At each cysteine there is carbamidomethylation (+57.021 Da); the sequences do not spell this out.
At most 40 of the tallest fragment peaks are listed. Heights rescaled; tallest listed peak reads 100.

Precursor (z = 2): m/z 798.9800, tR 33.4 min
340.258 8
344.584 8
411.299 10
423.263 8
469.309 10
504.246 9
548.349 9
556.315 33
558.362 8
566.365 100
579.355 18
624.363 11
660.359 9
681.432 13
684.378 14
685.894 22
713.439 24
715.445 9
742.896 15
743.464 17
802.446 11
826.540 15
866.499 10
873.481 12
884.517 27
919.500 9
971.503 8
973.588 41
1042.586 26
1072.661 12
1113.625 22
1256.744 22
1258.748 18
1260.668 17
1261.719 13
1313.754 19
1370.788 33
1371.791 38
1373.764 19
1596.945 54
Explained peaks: 469.309 y4 | 566.365 y5 | 713.439 y6 | 973.588 y8 | 1072.661 y9 | 1256.744 y11 | 1313.754 y12 | 1370.788 y13 | 685.894 y13 2+ | 624.363 b7 | 884.517 b9 | 866.499 b9-H2O | 1596.945 parent | 1371.791 y13 M+1
What it could be:
1. LLGGPSVFLFPPKPK	50%
2. LLGGPSVFIFPPKPK	50%
Leucine and isoleucine cannot be told apart here.

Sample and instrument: The sample under study is from Homo sapiens. Digest: trypsin. The mass spectrometer used for acquisition was maXis.